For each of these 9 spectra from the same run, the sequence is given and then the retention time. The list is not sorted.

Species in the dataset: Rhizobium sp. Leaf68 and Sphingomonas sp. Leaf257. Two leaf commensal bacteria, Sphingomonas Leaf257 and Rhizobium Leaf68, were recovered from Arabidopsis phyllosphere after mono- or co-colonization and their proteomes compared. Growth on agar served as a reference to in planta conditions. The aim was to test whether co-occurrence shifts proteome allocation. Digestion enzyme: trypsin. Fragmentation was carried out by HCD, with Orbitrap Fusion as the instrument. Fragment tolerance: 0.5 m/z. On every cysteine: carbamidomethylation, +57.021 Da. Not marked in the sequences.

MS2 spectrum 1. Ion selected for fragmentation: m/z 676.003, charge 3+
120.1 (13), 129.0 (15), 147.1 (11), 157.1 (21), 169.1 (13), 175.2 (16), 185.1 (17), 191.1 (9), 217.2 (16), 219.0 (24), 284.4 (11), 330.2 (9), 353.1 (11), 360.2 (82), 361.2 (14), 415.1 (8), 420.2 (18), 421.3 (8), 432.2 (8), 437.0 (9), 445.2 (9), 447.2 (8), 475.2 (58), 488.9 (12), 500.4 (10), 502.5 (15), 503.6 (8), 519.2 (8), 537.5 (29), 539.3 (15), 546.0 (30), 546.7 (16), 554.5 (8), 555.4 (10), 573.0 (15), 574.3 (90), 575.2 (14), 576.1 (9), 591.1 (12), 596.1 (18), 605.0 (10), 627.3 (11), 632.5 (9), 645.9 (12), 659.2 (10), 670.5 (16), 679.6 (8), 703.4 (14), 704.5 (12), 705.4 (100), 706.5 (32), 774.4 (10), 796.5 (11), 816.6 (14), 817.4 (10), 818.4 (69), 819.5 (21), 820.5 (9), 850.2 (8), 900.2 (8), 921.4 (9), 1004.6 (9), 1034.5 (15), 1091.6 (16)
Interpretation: ALM(+15.99)TGHFFTSVIMVDGQR
Posterior probability: 0.99
Interpreted peaks: {"y6+": 705.4, "y5+": 574.3, "y3+": 360.2, "y7+": 818.4, "y4+": 475.2, "y6+ M+1": 706.5, "y1-H2O+ or a2+": 157.1, "y7+ M+1": 819.5, "b2+": 185.1, "b10-H2O+": 1091.6, "y1+": 175.2, "y3+ M+1": 361.2, "y5+ M+1": 575.2, "imm F": 120.1, "b6+": 627.3, "b10++": 555.4, "b11++": 605.0, "b7+": 774.4, "y9+": 1004.6, "b8+ or y16++": 921.4}
tR = 83.3 min

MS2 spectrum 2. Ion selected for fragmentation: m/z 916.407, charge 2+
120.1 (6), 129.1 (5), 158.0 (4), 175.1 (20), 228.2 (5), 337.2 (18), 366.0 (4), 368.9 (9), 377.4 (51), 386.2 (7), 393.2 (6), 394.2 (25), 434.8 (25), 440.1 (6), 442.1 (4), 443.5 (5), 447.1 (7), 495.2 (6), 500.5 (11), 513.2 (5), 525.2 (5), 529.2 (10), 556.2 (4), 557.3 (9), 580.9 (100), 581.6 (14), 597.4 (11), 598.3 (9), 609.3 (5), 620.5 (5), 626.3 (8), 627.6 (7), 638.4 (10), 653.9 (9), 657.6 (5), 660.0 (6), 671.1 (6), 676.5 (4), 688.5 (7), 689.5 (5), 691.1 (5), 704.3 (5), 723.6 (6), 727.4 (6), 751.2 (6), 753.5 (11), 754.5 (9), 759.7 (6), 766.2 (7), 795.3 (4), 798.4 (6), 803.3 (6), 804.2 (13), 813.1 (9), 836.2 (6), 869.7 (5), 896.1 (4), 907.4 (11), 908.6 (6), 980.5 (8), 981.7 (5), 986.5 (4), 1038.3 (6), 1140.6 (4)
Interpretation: (-17.03)-QPQGYDYEDRGFFAR
Posterior probability: 0.99
Interpreted peaks: {"y9++": 580.9, "b4-NH3+": 377.4, "y7++": 434.8, "b4+": 394.2, "y1+": 175.1, "b3+": 337.2, "parent-H2O++": 907.4, "y5+": 597.4, "y6+": 753.5, "y10++": 638.4, "a5+": 529.2, "b5+": 557.3, "y8-NH3+": 980.5, "imm F": 120.1, "y3+": 393.2, "y2-H2O+": 228.2, "y8-NH3+ M+1": 981.7}
tR = 67.5 min

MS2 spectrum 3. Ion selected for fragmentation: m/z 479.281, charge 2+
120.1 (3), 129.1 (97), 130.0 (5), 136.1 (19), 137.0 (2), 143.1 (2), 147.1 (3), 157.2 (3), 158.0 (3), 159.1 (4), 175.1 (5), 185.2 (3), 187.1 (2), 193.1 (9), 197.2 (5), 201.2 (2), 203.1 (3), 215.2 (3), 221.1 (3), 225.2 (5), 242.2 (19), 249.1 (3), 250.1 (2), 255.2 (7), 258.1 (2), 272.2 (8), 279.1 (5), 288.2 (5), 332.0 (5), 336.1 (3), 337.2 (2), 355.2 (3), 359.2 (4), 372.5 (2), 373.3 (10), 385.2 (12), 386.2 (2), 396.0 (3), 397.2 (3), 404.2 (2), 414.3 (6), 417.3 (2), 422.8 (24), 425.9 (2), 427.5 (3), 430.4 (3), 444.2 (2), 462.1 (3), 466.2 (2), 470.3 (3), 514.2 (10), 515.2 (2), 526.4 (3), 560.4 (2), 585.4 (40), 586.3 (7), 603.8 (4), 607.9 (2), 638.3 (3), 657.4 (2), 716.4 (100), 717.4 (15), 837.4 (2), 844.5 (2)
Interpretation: LKMAEIPR
Posterior probability: 0.99
Interpreted peaks: {"y6+": 716.4, "y5+": 585.4, "y7++": 422.8, "b2+": 242.2, "y6+ M+1": 717.4, "y3+": 385.2, "b3+": 373.3, "y4+": 514.2, "y2+": 272.2, "y5+ M+1": 586.3, "y2-NH3+": 255.2, "y1+": 175.1, "b2-NH3+": 225.2, "y1-H2O+": 157.2, "b3-H2O+": 355.2, "y4+ M+1": 515.2, "b4+": 444.2, "y3+ M+1": 386.2, "y7+": 844.5}
tR = 36.9 min

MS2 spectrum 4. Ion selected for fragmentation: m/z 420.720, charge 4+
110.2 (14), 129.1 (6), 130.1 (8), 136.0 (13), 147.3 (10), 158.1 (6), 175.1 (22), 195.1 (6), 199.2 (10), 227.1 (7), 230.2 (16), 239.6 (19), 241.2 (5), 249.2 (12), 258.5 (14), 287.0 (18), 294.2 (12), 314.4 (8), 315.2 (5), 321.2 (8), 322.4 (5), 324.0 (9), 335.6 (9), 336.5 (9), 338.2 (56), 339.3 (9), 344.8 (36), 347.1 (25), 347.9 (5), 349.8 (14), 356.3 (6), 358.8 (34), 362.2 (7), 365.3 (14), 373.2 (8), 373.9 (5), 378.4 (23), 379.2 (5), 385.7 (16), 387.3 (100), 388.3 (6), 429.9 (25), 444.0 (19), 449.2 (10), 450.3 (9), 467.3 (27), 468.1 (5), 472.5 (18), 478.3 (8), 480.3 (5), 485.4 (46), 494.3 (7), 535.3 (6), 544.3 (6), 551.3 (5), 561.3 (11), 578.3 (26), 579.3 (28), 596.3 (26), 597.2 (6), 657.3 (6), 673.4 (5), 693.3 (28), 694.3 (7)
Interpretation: RHLATHGLTPEEYR
Posterior probability: 0.99
Interpreted peaks: {"b7++": 387.3, "y2+": 338.2, "b9-H2O++": 485.4, "b6++": 358.8, "y5+": 693.3, "b5+": 579.3, "y3+": 467.3, "y4-H2O+": 578.3, "y4+": 596.3, "y5++": 347.1, "b7-H2O++": 378.4, "y1+": 175.1, "b8++": 444.0, "imm H": 110.2, "imm Y": 136.0, "b2+": 294.2, "y3-H2O+": 449.2, "b4+": 478.3, "y2-NH3+": 321.2, "b9++": 494.3, "y5+ M+1": 694.3, "y1-NH3+": 158.1, "a1+": 129.1, "y4+ M+1": 597.2, "y3+ M+1": 468.1}
tR = 23.3 min

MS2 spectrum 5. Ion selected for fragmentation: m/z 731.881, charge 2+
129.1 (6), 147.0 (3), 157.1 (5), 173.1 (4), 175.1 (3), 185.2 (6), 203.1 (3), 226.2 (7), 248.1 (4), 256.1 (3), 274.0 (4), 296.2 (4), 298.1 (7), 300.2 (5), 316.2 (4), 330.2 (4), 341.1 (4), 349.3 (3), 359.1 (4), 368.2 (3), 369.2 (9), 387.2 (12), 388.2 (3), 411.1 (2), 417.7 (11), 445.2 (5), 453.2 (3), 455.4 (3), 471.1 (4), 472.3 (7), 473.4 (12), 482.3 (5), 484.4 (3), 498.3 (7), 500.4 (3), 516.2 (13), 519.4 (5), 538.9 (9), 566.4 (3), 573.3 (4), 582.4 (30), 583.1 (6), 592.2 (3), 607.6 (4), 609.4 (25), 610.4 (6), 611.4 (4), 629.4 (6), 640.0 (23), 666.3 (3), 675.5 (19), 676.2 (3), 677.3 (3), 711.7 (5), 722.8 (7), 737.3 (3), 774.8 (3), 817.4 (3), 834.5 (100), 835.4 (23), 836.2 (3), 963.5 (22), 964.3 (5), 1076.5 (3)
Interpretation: IADSLEPKPYSSR
Posterior probability: 0.99
Interpreted peaks: {"y7+": 834.5, "y10++": 582.4, "y5+": 609.4, "y7+ M+1": 835.4, "y11++": 640.0, "y8+": 963.5, "y12++": 675.5, "y8-H2O++": 473.4, "b4+": 387.2, "y7++": 417.7, "y9++": 538.9, "b4-H2O+": 369.2, "a5+": 472.3, "b2+": 185.2, "y5+ M+1": 610.4, "b6+": 629.4, "y8+ M+1": 964.3, "b3+": 300.2, "a4+": 359.1, "y1+": 175.1, "b4+ M+1": 388.2, "y3+": 349.3, "b5+": 500.4, "y9+": 1076.5}
tR = 34.1 min

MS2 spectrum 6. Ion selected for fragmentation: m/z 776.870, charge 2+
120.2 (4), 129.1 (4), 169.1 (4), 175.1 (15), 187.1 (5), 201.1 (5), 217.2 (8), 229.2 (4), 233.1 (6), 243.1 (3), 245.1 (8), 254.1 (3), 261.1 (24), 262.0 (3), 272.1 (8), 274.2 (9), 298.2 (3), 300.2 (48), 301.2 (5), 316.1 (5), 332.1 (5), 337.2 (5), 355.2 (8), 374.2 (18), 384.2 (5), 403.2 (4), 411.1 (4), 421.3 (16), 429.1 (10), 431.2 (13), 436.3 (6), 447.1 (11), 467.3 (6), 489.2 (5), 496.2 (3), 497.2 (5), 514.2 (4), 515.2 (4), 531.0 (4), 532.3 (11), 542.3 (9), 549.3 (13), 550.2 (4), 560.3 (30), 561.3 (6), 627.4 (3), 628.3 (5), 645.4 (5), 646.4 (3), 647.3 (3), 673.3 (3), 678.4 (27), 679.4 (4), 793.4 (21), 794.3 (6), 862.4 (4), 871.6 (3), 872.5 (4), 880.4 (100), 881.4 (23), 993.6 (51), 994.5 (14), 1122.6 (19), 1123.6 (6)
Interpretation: ADIMEISDEQFVR
Posterior probability: 0.99
Interpreted peaks: {"y7+": 880.4, "y8+": 993.6, "b3+": 300.2, "b5+": 560.3, "y5+": 678.4, "y7+ M+1": 881.4, "y6+": 793.4, "y9+": 1122.6, "y3+": 421.3, "y1+": 175.1, "y8+ M+1": 994.5, "y4+": 549.3, "b4+": 431.2, "a5+": 532.3, "y2+": 274.2, "b5-H2O+": 542.3, "a3+": 272.1, "y9+ M+1": 1123.6, "y6+ M+1": 794.3, "b5+ M+1": 561.3, "b2+": 187.1, "y8++": 497.2, "a6+": 645.4, "y7-H2O+": 862.4, "imm F": 120.2, "b2-H2O+": 169.1, "y5+ M+1": 679.4, "y4+ M+1": 550.2, "y10++": 627.4, "b6+": 673.3}
tR = 75.0 min

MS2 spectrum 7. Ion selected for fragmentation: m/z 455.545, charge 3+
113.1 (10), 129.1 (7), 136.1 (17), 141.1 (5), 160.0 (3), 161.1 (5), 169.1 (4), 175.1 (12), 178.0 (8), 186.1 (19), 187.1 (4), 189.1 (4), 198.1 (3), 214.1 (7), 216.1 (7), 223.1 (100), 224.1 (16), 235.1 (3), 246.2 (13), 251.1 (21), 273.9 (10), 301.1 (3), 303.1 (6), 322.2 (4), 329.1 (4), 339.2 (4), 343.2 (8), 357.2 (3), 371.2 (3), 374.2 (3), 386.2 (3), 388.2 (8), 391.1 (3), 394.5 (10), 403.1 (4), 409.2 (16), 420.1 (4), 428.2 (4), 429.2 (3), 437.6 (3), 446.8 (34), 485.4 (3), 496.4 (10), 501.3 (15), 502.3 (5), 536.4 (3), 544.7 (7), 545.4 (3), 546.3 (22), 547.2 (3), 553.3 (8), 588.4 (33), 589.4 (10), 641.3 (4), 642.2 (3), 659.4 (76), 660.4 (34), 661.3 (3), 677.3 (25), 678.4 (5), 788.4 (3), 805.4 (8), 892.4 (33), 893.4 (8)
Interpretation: AGMNVSQMHYAR
Posterior probability: 0.99
Interpreted peaks: {"y5-H2O+": 659.4, "y5-H2O+ M+1": 660.4, "y7++": 446.8, "y7+": 892.4, "y5+": 677.3, "y4+": 546.3, "imm Y": 136.1, "y3+": 409.2, "y2+": 246.2, "y1+": 175.1, "y4++": 273.9, "y8++": 496.4, "y6+": 805.4, "y7+ M+1": 893.4, "y9++": 553.3, "b2+": 129.1, "y5+ M+1": 678.4, "y5++": 339.2, "y6++": 403.1, "b4+": 374.2, "y4+ M+1": 547.2}
tR = 32.7 min

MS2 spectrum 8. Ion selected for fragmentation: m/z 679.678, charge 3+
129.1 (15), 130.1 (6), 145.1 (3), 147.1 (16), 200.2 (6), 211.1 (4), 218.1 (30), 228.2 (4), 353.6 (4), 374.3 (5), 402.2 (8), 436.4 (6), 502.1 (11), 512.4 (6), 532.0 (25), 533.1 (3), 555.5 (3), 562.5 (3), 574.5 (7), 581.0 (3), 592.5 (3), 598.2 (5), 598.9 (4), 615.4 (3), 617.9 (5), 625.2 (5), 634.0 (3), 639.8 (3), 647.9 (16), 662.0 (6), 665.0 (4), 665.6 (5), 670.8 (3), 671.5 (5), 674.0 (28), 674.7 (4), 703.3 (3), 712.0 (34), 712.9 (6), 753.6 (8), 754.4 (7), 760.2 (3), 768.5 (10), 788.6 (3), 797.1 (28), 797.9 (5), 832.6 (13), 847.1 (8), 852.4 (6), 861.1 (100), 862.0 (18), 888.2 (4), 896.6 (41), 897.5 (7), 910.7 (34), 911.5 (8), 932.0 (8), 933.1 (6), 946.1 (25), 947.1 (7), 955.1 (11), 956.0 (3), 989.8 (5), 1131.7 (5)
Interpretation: REMDRDGYTAVQLGAGVAK
Posterior probability: 0.99
Interpreted peaks: {"b16++": 861.1, "b12++": 712.0, "b17++": 910.7, "y2+": 218.1, "parent-H2O+++": 674.0, "b14++": 797.1, "b4+": 532.0, "b18++": 946.1, "b11++": 647.9, "y1+": 147.1, "a1+ or y1-H2O+": 129.1, "b15++": 832.6, "y6+": 502.1, "b13++": 768.5, "b6++": 402.2, "y15++": 753.6, "y4+": 374.3, "y13++": 617.9, "y7+": 615.4, "b4+ M+1": 533.1}
tR = 43.7 min

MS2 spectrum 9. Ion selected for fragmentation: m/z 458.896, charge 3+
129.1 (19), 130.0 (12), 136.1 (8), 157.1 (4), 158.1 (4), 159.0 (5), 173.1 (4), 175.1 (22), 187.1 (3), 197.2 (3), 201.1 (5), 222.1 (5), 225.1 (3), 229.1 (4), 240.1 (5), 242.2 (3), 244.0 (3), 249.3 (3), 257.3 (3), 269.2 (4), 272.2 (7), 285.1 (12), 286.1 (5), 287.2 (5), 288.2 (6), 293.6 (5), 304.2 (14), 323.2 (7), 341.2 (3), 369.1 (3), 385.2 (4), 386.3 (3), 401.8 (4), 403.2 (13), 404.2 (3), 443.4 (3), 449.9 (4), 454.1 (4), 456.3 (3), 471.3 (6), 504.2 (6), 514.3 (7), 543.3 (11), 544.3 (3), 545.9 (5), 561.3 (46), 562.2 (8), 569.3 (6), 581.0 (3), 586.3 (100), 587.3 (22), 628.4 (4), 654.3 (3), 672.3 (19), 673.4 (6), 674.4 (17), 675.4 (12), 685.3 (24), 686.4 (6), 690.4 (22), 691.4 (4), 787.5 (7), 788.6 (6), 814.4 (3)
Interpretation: RQWDVEGTVER
Posterior probability: 0.99
Interpreted peaks: {"b4+": 586.3, "y5+": 561.3, "b5+": 685.3, "b4+ M+1": 587.3, "y6+": 690.4, "y1+": 175.1, "a1+": 129.1, "y2+": 304.2, "y3+": 403.2, "b2+": 285.1, "y5-H2O+": 543.3, "y5+ M+1": 562.2, "y4+": 504.2, "b5+ M+1": 686.4, "b3+": 471.3, "b4-NH3+": 569.3, "y2-NH3+": 287.2, "imm W": 159.0, "y9++": 545.9, "y1-H2O+": 157.1, "y3-H2O+": 385.2, "y6+ M+1": 691.4, "y3+ M+1": 404.2, "a2+": 257.3, "b6+": 814.4}
tR = 35.9 min